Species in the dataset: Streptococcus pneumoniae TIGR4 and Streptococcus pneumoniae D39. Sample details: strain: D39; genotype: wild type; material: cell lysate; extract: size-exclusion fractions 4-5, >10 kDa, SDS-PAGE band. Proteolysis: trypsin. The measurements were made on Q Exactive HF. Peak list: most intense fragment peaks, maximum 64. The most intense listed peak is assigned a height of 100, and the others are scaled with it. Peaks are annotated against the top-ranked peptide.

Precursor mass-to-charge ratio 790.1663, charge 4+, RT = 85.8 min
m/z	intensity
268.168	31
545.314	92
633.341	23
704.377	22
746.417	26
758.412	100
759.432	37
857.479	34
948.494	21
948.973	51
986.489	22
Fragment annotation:
ion	m/z
y5	545.314
y8	758.412
y9	857.479
b6	633.341
b7	746.417
b17^2+	948.494
y17-H2O^2+	948.973
internal VPA	268.168
Best hit: VPHLADLKPSGQYVFQDLYEVGGVPAVMK (confidence 60%); alternatively something unlisted (confidence 40%)
Precursor neutral mass: 3156.636 Da